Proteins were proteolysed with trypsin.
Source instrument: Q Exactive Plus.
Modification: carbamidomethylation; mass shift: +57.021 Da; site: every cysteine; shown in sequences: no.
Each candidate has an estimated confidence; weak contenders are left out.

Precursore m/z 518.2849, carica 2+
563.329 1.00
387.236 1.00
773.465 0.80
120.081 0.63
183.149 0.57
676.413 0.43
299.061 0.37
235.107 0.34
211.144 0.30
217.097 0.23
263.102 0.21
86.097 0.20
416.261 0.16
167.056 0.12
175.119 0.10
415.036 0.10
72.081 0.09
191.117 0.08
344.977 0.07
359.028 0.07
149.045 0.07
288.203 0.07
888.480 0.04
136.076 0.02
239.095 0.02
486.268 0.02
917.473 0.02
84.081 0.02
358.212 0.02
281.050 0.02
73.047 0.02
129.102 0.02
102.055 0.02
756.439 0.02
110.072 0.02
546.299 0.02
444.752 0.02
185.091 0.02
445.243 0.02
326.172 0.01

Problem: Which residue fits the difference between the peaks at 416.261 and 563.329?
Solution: The match is phenylalanine (F): gap 147.068, residue mass 147.068.

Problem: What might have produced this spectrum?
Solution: FDPLFQLR [firm, 99%]

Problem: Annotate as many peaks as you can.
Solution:
* 86.097 = L/I immonium
* 120.081 = F immonium
* 175.119 = y1
* 183.149 = internal PL-CO
* 211.144 = internal PL
* 235.107 = a2
* 263.102 = b2
* 288.203 = y2
* 326.172 = internal DPL
* 358.212 = internal PLF
* 387.236 = y6²⁺
* 416.261 = y3
* 444.752 = y7²⁺
* 486.268 = internal PLFQ
* 546.299 = y4-NH3
* 563.329 = y4
* 676.413 = y5
* 756.439 = y6-NH3
* 773.465 = y6

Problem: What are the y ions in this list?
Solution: y1, y2, y3, y4, y5, y6 and y7.